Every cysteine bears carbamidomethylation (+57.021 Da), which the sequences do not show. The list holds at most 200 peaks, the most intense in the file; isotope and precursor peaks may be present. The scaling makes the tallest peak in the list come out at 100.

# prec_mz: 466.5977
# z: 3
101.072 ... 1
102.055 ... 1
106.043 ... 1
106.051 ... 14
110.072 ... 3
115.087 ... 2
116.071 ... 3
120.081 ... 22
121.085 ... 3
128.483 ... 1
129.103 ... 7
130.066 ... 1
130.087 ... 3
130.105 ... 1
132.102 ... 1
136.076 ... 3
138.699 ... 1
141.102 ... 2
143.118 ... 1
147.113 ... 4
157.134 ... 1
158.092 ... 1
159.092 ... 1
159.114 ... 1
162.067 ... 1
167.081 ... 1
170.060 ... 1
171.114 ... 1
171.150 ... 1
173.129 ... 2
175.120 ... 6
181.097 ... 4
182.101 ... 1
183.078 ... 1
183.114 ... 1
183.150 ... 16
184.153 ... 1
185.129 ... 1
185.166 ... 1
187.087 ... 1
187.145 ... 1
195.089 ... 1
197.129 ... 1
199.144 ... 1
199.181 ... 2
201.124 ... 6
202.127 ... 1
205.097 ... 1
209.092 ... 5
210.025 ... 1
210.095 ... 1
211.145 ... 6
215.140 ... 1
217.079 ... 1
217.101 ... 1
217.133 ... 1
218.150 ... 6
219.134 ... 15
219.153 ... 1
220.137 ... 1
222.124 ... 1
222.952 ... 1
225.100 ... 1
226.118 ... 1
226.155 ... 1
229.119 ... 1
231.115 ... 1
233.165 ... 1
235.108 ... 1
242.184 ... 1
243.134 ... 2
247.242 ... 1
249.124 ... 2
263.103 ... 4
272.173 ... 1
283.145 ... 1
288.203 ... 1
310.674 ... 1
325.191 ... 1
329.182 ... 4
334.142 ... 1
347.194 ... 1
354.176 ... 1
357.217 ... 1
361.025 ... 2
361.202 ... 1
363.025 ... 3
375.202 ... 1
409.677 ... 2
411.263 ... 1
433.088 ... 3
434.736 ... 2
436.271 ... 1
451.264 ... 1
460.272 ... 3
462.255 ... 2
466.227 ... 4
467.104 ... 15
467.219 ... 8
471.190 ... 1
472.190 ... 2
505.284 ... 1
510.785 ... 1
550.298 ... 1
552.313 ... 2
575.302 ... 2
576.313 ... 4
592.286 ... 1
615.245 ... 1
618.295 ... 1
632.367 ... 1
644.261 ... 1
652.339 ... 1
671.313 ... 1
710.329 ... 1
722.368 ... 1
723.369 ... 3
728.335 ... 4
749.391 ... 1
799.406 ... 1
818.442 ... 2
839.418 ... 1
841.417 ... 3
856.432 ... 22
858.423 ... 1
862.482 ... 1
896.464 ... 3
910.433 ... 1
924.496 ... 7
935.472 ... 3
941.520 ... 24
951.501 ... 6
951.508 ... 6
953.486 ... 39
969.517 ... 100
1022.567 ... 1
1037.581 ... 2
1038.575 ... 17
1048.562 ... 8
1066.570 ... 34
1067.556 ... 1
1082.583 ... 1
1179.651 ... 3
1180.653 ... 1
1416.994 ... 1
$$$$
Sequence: KLGHSEFGLPILS (very high)
PTMs: none | Error: -0.1 ppm | Intensity explained: 58% | Cleavages seen: 10 of 12 | Species: Sordaria macrospora | Neutral mass: 1396.771 Da | Residues the ladder does not order: K1-L2, S5-E6
Annotation:
m/z 102.055: imm. E
m/z 106.051: y1
m/z 110.072: imm. H
m/z 120.081: imm. F
m/z 121.085: imm. F 13C
m/z 141.102: b3-H2O(2+)
m/z 143.118: internal-LG-CO
m/z 171.114: internal-LG
m/z 183.150: internal-LP-CO
m/z 184.153: internal-LP-CO 13C
m/z 195.089: internal-GH
m/z 201.124: y2-H2O
m/z 202.127: y2-H2O 13C
m/z 205.097: internal-FG
m/z 211.145: internal-LP
m/z 219.134: y2
m/z 220.137: y2 13C
m/z 225.100: internal-HS
m/z 242.184: b2
m/z 334.142: internal-EFG
m/z 411.263: y4-H2O
m/z 436.271: b4
m/z 505.284: b5-H2O
m/z 550.298: y10(2+)
m/z 652.339: b6
m/z 799.406: b7
m/z 856.432: b8
m/z 941.520: a9
m/z 951.508: b9-H2O
m/z 969.517: b9
m/z 1038.575: a10
m/z 1048.562: b10-H2O
m/z 1066.570: b10
m/z 1179.651: b11
m/z 1180.653: b11 13C

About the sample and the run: The sample was prepared from Sordaria macrospora. The sample: material: mycelium; medium: Sordaria Westergaard's medium with 50 nM biotin and 40 mg/L arginine; time: 4 days growth; treatment: biotin boost 10 µM, 30 min; extract: biotin affinity purification (Strep-Tactin). Peptides were generated by digestion with trypsin. Instrument = Q Exactive HF. Fragments with a clear isotope pattern were recalculated as singly charged ions.